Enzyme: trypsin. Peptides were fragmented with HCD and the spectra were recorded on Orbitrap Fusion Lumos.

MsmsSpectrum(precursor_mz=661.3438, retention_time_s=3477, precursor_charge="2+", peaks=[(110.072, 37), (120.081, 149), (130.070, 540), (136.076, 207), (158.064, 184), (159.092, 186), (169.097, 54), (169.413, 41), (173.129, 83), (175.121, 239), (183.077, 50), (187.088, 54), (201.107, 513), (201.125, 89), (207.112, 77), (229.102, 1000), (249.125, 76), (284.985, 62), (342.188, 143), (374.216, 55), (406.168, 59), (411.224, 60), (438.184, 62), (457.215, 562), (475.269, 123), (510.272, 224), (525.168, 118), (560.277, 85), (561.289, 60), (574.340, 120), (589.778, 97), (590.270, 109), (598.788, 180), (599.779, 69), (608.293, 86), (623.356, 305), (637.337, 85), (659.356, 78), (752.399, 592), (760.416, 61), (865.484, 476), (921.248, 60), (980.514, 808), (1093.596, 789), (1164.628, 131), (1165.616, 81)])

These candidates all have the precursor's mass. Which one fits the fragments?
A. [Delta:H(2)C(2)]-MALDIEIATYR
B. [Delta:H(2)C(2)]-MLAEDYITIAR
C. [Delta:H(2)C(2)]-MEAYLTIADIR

Answer: A

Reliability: very likely, 90%
Assignments: 229.10 (b2) | 980.51 (y8) | 1093.60 (y9) | 752.40 (y6) | 457.22 (b4) | 130.07 (a1) | 201.11 (a2) | 865.48 (y7) | 623.36 (y5) | 175.12 (y1) | 510.27 (y4) | 136.08 (immonium Y) | 158.06 (b1) | 342.19 (b3) | 1164.63 (y10)